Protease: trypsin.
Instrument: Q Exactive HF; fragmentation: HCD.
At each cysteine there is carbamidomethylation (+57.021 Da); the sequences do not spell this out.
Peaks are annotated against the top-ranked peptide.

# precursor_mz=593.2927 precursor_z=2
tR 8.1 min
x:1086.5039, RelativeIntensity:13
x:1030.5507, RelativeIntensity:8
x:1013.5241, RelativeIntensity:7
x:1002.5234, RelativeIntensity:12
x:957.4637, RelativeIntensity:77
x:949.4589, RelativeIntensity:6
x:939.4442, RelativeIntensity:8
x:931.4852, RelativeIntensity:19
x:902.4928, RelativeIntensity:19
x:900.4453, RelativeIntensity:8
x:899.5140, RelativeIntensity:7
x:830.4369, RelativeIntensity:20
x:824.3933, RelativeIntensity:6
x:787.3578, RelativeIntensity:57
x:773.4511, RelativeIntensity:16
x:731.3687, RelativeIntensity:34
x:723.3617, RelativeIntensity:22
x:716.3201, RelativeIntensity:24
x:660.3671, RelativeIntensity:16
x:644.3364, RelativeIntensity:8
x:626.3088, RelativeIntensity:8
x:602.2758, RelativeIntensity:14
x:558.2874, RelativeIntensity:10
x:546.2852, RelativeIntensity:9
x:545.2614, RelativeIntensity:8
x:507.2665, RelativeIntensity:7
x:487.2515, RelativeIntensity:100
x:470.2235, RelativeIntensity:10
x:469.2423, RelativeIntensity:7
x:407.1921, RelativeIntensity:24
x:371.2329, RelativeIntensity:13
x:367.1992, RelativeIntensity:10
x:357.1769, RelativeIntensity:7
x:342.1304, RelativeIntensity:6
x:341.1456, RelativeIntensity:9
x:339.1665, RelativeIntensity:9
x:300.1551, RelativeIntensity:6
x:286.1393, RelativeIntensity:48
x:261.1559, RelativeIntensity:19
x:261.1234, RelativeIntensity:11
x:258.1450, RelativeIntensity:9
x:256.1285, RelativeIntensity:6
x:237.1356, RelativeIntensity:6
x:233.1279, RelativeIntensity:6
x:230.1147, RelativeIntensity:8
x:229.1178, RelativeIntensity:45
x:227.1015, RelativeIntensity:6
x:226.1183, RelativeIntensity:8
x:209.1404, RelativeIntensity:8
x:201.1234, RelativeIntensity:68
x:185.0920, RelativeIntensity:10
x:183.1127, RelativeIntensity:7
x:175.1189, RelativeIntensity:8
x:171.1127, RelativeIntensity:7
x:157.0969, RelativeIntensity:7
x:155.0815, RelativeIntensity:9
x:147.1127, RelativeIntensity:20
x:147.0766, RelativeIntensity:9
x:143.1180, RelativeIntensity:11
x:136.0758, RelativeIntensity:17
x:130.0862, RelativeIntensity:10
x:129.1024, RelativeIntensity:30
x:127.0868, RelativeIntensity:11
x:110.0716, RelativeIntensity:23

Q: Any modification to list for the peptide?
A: Negative.

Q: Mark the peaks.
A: 147.1127 is y1 +K | 261.1559 is y2 +N | 487.2515 is y4 +PE | 602.2758 is y5 +D | 716.3201 is y6 +N | 787.3578 is y7 +A | 900.4453 is y8 +L | 957.4637 is y9 +G | 1086.5039 is y10 +E | 229.1178 is b2 +VE | 286.1393 is b3 +G | 129.1024 is y1-H2O | 130.0862 is y1-NH3 | 469.2423 is y4-H2O | 470.2235 is y4-NH3 | 939.4442 is y9-H2O | 201.1234 is a2 | 258.1450 is a3 | 143.1180 is internal GL-CO | 171.1127 is internal GL | 227.1015 is internal PE | 300.1551 is internal EGL | 341.1456 is internal PEN | 342.1304 is internal DPE

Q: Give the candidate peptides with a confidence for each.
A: VEGLANDPENK
Certainty: secure

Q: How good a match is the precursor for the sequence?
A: The expected m/z is 593.2909, making the error +3.0 ppm.

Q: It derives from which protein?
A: Small ribosomal subunit protein eS12 (RPS12, P48589), residues 75 to 85.

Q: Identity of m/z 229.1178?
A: You are looking at b2 at m/z 229.1178, which corresponds to the first 2 residues (VE), charge 1+.